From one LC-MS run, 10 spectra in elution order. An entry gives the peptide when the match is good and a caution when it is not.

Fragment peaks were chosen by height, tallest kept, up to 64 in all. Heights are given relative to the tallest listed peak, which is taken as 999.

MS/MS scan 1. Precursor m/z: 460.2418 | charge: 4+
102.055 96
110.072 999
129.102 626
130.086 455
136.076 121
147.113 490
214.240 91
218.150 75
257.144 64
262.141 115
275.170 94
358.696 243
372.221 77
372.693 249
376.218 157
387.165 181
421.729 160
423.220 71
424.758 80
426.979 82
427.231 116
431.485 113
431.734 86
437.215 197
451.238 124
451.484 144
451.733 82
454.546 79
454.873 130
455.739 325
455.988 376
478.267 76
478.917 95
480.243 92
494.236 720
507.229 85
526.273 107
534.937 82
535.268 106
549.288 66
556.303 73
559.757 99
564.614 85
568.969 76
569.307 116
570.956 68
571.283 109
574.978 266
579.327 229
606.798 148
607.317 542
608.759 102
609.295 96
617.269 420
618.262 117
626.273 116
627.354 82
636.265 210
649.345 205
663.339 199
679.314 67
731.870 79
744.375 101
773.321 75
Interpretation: N(+0.98)GYNLRRHEAIHTGAK
Confidence: 0.80
Not ruled out: NGYN(+0.98)LRRHEAIHTGAK (0.10)
Same sequence; the site is what is uncertain.
Protein's organism: Mus musculus
Assignments (first sequence): 147.113 = y1; 218.150 = y2; 275.170 = y3; 376.218 = y4; 257.144 = y5^2+; 574.978 = y15^3+; 431.485 = y15^4+; 571.283 = b9^2+; 606.798 = b10^2+; 663.339 = b11^2+; 731.870 = b12^2+; 564.614 = b15^3+; 129.102 = y1-H2O; 130.086 = y1-NH3; 455.739 = precursor-H2O^4+; 455.988 = precursor-NH3^4+; 102.055 = immonium E; 110.072 = immonium H; 136.076 = immonium Y; 431.734 = y15^4+ isotope

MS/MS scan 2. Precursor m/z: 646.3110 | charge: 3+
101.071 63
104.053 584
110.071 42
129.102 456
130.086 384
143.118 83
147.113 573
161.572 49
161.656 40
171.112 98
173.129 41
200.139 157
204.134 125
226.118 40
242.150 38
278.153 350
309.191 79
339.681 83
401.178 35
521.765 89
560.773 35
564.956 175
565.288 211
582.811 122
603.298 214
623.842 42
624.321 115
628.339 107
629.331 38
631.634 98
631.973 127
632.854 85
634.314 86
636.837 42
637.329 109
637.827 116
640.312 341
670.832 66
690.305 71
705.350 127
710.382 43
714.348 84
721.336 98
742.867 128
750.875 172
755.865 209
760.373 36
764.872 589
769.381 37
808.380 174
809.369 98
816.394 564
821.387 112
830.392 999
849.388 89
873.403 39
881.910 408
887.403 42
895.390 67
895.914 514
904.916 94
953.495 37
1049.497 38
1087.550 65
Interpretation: EN(+0.98)RTSTPVRSPGGSTMMK
Confidence: 0.95
Formula: C77H133N25O29S2
Explained intensity: 60%
Protein's organism: Mus musculus
Order not fixed by the main ion series: T4-T6, P7-R9, P11-G13
Assignments: 147.113 = y1; 278.153 = y2; 624.321 = y12^2+; 564.956 = y16^3+; 603.298 = y17^3+; 401.178 = b3; 690.305 = b6; 521.765 = b9^2+; 565.288 = b10^2+; 670.832 = b13^2+; 714.348 = b14^2+; 764.872 = b15^2+; 830.392 = b16^2+; 895.914 = b17^2+; 129.102 = y1-H2O; 130.086 = y1-NH3; 760.373 = y15-NH3^2+; 755.865 = b15-H2O^2+; 821.387 = b16-H2O^2+; 887.403 = b17-NH3^2+; 640.312 = precursor-H2O^3+; 104.053 = immonium M

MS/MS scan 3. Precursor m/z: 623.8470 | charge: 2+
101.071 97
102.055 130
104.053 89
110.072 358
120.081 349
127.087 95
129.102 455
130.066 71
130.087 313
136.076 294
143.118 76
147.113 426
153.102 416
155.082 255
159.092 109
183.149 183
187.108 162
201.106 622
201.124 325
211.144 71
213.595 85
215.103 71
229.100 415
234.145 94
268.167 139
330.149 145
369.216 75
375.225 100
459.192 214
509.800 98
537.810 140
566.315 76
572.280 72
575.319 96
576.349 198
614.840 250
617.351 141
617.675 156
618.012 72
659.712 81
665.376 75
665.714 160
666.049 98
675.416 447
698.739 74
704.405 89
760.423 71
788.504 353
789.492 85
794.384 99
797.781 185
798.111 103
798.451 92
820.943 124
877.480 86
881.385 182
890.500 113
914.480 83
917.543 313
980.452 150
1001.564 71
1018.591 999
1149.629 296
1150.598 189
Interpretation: PMTEIVSRVSK
Confidence: 0.99
Formula: C53H95N15O17S
Explained intensity: 53%
Protein's organism: Mus musculus
Order not fixed by the main ion series: S7-R8
Assignments: 147.113 = y1; 234.145 = y2; 576.349 = y5; 675.416 = y6; 788.504 = y7; 917.543 = y8; 1018.591 = y9; 509.800 = y9^2+; 1149.629 = y10; 575.319 = y10^2+; 229.100 = b2; 330.149 = b3; 459.192 = b4; 572.280 = b5; 914.480 = b8; 129.102 = y1-H2O; 130.087 = y1-NH3; 1001.564 = y9-NH3; 566.315 = y10-H2O^2+; 201.106 = a2; 614.840 = precursor-H2O^2+; 187.108 = int VS; 102.055 = immonium E; 104.053 = immonium M

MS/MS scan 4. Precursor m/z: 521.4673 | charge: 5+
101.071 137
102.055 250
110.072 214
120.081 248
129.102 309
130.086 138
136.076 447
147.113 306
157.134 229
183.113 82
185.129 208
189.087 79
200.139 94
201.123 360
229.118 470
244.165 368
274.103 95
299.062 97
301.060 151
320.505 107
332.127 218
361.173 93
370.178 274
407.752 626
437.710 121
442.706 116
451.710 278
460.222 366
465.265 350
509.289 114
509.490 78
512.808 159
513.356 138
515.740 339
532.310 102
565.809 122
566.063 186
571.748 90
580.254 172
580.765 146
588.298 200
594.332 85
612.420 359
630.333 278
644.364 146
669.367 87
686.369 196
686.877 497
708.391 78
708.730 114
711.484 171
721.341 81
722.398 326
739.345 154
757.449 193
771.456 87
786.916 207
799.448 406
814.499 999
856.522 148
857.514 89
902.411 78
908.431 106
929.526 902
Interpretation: HARESASYQEALARLEEEGQSLK as its M+1 isotope
Confidence: 0.90
Formula: C109H176N34O40
Explained intensity: 35%
Protein's organism: Mus musculus
Order not fixed by the main ion series: H1-S7, A13-L15, G19-L22
Assignments: 147.113 = y1; 532.310 = y5; 460.222 = y8^2+; 630.333 = y11^2+; 686.877 = y12^2+; 722.398 = y13^2+; 786.916 = y14^2+; 739.345 = b7; 370.178 = b7^2+; 902.411 = b8; 451.710 = b8^2+; 515.740 = b9^2+; 129.102 = y1-H2O; 130.086 = y1-NH3; 721.341 = b7-H2O; 361.173 = b7-H2O^2+; 442.706 = b8-H2O^2+; 571.748 = b10-NH3^2+; 101.071 = immonium Q; 102.055 = immonium E; 110.072 = immonium H; 136.076 = immonium Y

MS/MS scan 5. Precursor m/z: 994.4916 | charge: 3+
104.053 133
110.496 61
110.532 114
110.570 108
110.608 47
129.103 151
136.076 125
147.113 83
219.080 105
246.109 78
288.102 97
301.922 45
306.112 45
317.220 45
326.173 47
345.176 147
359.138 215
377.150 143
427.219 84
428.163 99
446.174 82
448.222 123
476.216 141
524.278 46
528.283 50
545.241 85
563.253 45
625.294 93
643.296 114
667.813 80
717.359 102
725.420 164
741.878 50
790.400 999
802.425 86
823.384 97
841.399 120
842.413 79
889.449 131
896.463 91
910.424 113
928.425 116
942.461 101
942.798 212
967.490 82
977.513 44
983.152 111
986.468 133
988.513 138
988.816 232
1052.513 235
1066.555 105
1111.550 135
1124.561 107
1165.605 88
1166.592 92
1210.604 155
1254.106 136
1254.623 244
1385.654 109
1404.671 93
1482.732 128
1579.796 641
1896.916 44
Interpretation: KSSAVSPTPDITSEPPGYIYSSNFHAVK as its M+2 isotope
Confidence: 0.90
Formula: C134H203N33O44
Explained intensity: 50%
Protein's organism: Mus musculus
Order not fixed by the main ion series: K1-V5, P7-T8, P9-I11, T12-E14, P16-Y18, S22-H25, A26-V27
Assignments: 147.113 = y1; 317.220 = y3; 802.425 = y7; 889.449 = y8; 1052.513 = y9; 1165.605 = y10; 1482.732 = y13; 741.878 = y13^2+; 1579.796 = y14; 790.400 = y14^2+; 1896.916 = y17; 1111.550 = y20^2+; 1210.604 = y22^2+; 1254.106 = y23^2+; 129.103 = y1-H2O; 1066.555 = b11-NH3; 1166.592 = b12-H2O; 1254.623 = b13-NH3; 246.109 = int SSA; 326.173 = int PDI; 345.176 = int SSAV; 427.219 = int TPDI; 528.283 = int PPGYI; 643.296 = int PDITSE; 136.076 = immonium Y

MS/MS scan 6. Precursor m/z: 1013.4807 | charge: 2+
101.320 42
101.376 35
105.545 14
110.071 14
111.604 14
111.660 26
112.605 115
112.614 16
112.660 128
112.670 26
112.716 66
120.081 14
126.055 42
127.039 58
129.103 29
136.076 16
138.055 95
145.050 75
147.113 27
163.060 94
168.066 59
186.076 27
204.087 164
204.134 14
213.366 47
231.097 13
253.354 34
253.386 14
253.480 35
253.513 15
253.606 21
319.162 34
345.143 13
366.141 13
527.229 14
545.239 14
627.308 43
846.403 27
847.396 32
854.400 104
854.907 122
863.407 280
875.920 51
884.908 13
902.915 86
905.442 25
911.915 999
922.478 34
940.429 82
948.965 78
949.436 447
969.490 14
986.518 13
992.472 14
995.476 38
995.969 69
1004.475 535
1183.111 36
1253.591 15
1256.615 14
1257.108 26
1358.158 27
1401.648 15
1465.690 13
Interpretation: EGMNIVEAMERFGSRN(+0.98)GK
Confidence: 0.85
Formula: C83H136N26O29S2
Explained intensity: 48%
Protein's organism: Mus musculus
Order not fixed by the main ion series: G2-I5, V6-E7, A8-E10, R11-R15
Assignments: 147.113 = y1; 204.134 = y2; 319.162 = y3; 922.478 = y8; 627.308 = y11^2+; 948.965 = y17^2+; 545.239 = b5; 854.400 = b15^2+; 911.915 = b16^2+; 940.429 = b17^2+; 129.103 = y1-H2O; 846.403 = y15-NH3^2+; 527.229 = b5-H2O; 902.915 = b16-H2O^2+; 1004.475 = precursor-H2O^2+; 120.081 = immonium F; 854.907 = b15^2+ isotope

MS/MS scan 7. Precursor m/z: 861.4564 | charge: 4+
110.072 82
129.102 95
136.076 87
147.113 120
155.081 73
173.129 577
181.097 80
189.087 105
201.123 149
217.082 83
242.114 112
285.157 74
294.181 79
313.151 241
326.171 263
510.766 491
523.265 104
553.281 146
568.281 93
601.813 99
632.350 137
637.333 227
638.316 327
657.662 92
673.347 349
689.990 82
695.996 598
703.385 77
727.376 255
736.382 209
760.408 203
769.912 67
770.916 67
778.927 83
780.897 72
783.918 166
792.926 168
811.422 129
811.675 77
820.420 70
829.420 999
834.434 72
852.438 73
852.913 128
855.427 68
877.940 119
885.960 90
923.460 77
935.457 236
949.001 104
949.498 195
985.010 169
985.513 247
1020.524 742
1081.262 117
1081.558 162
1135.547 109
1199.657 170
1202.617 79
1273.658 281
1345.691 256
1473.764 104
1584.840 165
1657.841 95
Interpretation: SLPGSALELRYSQAPTLPSGAPLDPYGAGSGRAGK as its M+1 isotope
Confidence: 0.90
Formula: C151H241N43O49
Explained intensity: 52%
Protein's organism: Mus musculus
Order not fixed by the main ion series: S1-L2, P3-A14, P15-T16, S19-A21, P22-L23, G29-G34
Assignments: 147.113 = y1; 632.350 = y7; 703.385 = y8; 760.408 = y9; 923.460 = y10; 1020.524 = y11; 510.766 = y11^2+; 1135.547 = y12; 568.281 = y12^2+; 1345.691 = y14; 673.347 = y14^2+; 780.897 = y17^2+; 1657.841 = y18; 829.420 = y18^2+; 553.281 = y18^3+; 885.960 = y19^2+; 201.123 = b2; 1473.764 = b14; 129.102 = y1-H2O; 820.420 = y18-H2O^2+; 1202.617 = b24-H2O^2+; 173.129 = a2; 155.081 = int PG; 242.114 = int PGS; 313.151 = int PGSA; 326.171 = int PLD; 136.076 = immonium Y

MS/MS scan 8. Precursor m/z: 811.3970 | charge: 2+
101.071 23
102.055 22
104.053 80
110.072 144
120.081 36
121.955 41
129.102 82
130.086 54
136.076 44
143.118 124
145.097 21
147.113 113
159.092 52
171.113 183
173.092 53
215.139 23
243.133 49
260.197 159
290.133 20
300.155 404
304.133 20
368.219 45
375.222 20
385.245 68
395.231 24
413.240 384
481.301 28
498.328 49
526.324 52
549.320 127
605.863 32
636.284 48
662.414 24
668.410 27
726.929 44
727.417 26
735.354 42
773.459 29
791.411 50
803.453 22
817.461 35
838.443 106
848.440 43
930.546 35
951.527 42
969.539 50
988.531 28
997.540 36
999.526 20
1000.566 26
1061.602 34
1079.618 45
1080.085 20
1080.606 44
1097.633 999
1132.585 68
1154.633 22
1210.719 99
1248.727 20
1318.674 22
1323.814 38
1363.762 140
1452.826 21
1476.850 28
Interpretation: TAMWGNLLVTADN(+0.98)SK
Confidence: 0.65
Assignments: 147.113 = y1; 636.284 = y6; 735.354 = y7; 848.440 = y8; 1132.585 = y11; 1318.674 = y12; 173.092 = b2; 304.133 = b3; 129.102 = y1-H2O; 130.086 = y1-NH3; 145.097 = a2; 104.053 = immonium M; 159.092 = immonium W

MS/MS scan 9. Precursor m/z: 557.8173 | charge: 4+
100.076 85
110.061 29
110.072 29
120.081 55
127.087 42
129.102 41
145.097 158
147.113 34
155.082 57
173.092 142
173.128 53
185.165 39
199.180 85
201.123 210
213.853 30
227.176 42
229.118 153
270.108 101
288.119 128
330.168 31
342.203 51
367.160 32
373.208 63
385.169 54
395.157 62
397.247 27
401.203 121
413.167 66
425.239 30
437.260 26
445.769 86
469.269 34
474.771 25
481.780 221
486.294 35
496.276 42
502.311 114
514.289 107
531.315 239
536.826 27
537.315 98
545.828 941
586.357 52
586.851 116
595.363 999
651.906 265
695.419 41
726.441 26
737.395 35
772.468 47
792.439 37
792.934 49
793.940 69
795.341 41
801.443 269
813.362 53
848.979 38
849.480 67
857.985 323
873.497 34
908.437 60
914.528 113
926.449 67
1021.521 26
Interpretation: ATDLLLD(-18.01)DSLVSLFGNRRLK
Confidence: 0.45
Not ruled out: ATDLLLDD(-18.01)SLVSLFGNRRLK (0.45)
Same sequence; the site is what is uncertain.
Protein's organism: Mus musculus
Assignments (first sequence): 147.113 = y1; 445.769 = y7^2+; 502.311 = y8^2+; 545.828 = y9^2+; 595.363 = y10^2+; 397.247 = y10^3+; 651.906 = y11^2+; 695.419 = y12^2+; 801.443 = y14^2+; 857.985 = y15^2+; 914.528 = y16^2+; 173.092 = b2; 288.119 = b3; 401.203 = b4; 514.289 = b5; 926.449 = b9; 129.102 = y1-H2O; 726.441 = y6-NH3; 873.497 = y7-NH3; 437.260 = y7-NH3^2+; 536.826 = y9-H2O^2+; 537.315 = y9-NH3^2+; 586.357 = y10-H2O^2+; 586.851 = y10-NH3^2+; 792.439 = y14-H2O^2+; 792.934 = y14-NH3^2+; 848.979 = y15-H2O^2+; 849.480 = y15-NH3^2+; 155.082 = b2-H2O; 270.108 = b3-H2O; 496.276 = b5-H2O; 908.437 = b9-H2O; 1021.521 = b10-H2O; 145.097 = a2; 373.208 = a4; 486.294 = a5; 173.128 = int SL-CO; 199.180 = int LL-CO; 201.123 = int SL; 227.176 = int LL; 229.118 = int DL; 330.168 = int TDL; 342.203 = int DLL; 413.167 = int LD(-18.01)DS; 120.081 = immonium F

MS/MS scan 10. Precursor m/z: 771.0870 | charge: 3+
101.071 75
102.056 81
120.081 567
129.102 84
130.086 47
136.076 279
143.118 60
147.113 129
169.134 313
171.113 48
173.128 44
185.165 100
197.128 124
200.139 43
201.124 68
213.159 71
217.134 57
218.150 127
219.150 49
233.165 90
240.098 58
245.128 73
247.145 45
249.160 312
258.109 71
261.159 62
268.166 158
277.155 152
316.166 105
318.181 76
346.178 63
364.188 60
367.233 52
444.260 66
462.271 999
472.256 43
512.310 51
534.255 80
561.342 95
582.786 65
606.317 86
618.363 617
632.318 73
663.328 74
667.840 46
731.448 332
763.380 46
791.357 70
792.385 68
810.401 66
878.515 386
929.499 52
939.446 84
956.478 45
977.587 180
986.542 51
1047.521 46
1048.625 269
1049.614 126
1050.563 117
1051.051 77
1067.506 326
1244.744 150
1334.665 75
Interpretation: YISLEGFEQPVAVFLGVPFAK
Confidence: 0.99
Formula: C113H167N23O29
Explained intensity: 86%
Protein's organism: Mus musculus
Order not fixed by the main ion series: Y1-I2, L4-E5, P10-V11, P18-F19
Assignments: 147.113 = y1; 218.150 = y2; 462.271 = y4; 561.342 = y5; 618.363 = y6; 731.448 = y7; 878.515 = y8; 977.587 = y9; 1048.625 = y10; 1244.744 = y12; 277.155 = b2; 364.188 = b3; 606.317 = b5; 663.328 = b6; 810.401 = b7; 939.446 = b8; 1067.506 = b9; 1334.665 = b12; 129.102 = y1-H2O; 130.086 = y1-NH3; 200.139 = y2-H2O; 201.124 = y2-NH3; 444.260 = y4-H2O; 346.178 = b3-H2O; 792.385 = b7-H2O; 249.160 = a2; 143.118 = int VA-CO; 169.134 = int PV-CO; 171.113 = int VA; 197.128 = int PV; 217.134 = int PF-CO; 219.150 = int VF-CO; 233.165 = int FL-CO; 240.098 = int EQ-H2O; 245.128 = int PF; 247.145 = int VF; 258.109 = int EQ; 261.159 = int FL; 268.166 = int PVA; 316.166 = int PFA; 318.181 = int AVF; 367.233 = int PVAV; 101.071 = immonium Q; 102.056 = immonium E; 120.081 = immonium F; 136.076 = immonium Y

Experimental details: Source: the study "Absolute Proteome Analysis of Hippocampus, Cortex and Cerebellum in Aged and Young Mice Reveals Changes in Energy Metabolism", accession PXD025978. Sample source (organism): Mus musculus. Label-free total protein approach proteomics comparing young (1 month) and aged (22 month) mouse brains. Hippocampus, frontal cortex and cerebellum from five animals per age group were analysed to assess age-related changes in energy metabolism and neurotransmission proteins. Sample conditions: strain: C57BL/10J; extract: SDS lysate, MED FASP LysC and trypsin digest. Enzymatic digestion was performed using trypsin. Acquisition: HCD on Q Exactive HF.